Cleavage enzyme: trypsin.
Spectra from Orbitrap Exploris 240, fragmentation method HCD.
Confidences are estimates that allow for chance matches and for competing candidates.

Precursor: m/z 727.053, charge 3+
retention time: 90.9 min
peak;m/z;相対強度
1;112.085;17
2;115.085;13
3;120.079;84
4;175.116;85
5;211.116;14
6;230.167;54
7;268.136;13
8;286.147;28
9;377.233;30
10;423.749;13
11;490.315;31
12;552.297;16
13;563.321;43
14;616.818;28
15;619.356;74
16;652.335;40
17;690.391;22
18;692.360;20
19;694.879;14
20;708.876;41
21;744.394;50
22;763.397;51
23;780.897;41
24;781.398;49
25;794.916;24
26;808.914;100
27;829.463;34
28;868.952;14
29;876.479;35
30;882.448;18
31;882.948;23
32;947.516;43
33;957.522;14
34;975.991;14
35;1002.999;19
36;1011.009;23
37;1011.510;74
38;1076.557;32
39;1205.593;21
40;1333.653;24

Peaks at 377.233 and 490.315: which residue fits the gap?
gap=113.082; residue=leucine or isoleucine (L/I); residue mass=113.084

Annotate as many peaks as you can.
808.914 b12 2+, 175.116 y1, 120.079 imm F, 619.356 b3, 230.167 cleaved tag, 763.397 y6, 744.394 b11 2+, 781.398 y13 2+ isotope, 947.516 y8, 563.321 y4, 780.897 y13 2+, 708.876 b10 2+, 652.335 b9 2+, 876.479 y7, 829.463 b5-NH3, 1076.557 y9, 490.315 b2, 377.233 b1, 286.147 y2-NH3, 616.818 b8 2+, 1333.653 y11, 882.948 b13 2+ isotope, 690.391 b4, 1205.593 y10, 692.360 y5, 882.448 b13 2+, 112.085 imm R-NH3, 552.297 b7 2+, 957.522 b6-NH3, 423.749 b5 2+

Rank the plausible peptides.
(+229.16)-FLEARQEEALAEFLQR
Match confidence: firm, 99%
Close rivals: none close